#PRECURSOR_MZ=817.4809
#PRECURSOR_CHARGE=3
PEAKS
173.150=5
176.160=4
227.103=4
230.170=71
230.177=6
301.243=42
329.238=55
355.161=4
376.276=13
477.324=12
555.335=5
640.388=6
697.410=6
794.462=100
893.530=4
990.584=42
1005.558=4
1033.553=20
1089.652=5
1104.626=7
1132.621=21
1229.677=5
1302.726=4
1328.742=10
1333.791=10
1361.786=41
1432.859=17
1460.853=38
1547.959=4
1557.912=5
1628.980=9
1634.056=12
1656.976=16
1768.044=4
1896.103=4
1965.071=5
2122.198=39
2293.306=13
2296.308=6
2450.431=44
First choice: (+229.16)-VPEQGYTK(+229.16)VPVPGYTK(+229.16)
Match probability: 99%
Runners-up: none
Chemical formula: C106[13C]12H187N22[15N]3O30; Calculated mass: 2449.4189 Da; Error: +0.8 ppm; Explained intensity: 83%; Cleavages seen: 12 of 15; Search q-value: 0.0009; Protein: Small proline-rich protein 3 (SPRR3, Q9UBC9); Species: Homo sapiens; Order not fixed by the main ion series: P2-E3, G5-Y6, T7-K8
Identified fragments: 376.276 [y1]; 477.324 [y2]; 640.388 [y3]; 697.410 [y4]; 794.462 [y5]; 893.530 [y6]; 990.584 [y7]; 1089.652 [y8]; 1547.959 [y10]; 1768.044 [y12]; 1896.103 [y13]; 2122.198 [y15]; 329.238 [b1]; 555.335 [b3]; 1361.786 [b8]; 1460.853 [b9]; 1557.912 [b10]; 1656.976 [b11]; 301.243 [a1]; 1333.791 [a8]; 1432.859 [a9]; 1628.980 [a11]; 2450.431 [precursor]; 227.103 [int(PE)]; 355.161 [int(PEQ)]; 230.170 [cleaved tag]

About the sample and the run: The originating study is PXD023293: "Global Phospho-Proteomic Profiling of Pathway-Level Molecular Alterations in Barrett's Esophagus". The sample under study is from Homo sapiens. Sample details: material: esophageal biopsy; multiplexed: Barrett's esophagus, paired adjacent normal and non-Barrett's control biopsies. Peptides were produced with trypsin as the protease. Data were collected on Q Exactive HF-X. Fragment m/z values are singly charged equivalents where a charge could be assigned, and as recorded otherwise.